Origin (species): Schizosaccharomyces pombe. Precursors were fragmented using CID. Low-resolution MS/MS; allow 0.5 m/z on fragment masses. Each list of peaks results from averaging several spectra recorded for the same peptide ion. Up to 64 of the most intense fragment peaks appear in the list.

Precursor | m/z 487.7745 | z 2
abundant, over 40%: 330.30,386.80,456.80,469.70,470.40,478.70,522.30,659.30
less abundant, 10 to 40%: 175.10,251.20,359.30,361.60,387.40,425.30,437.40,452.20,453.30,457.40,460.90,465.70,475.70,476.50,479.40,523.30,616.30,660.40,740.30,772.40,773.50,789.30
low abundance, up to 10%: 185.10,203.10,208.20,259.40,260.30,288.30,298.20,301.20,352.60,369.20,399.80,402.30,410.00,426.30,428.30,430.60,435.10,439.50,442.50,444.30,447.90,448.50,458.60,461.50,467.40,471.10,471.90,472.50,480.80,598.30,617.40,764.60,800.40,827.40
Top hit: TTLHYALR
Posterior probability: 99%
Cleavages seen: 6 of 7; Source protein: Hypoxanthine-guanine phosphoribosyltransferase (hpt1, O13917); Residues whose order the peaks leave open: A6-L7
Ions assigned:
  175.10 y1 or a2
  185.10 b2-H2O
  203.10 b2
  298.20 b3-H2O
  330.30 y5²⁺
  359.30 y3
  386.80 y6²⁺
  437.40 y7²⁺
  453.30 b4
  478.70 p-H2O²⁺
  522.30 y4
  523.30 y4 13C
  598.30 b5-H2O
  616.30 b5
  617.40 b5 13C
  659.30 y5
  660.40 y5 13C
  772.40 y6
  773.50 y6 13C
  800.40 b7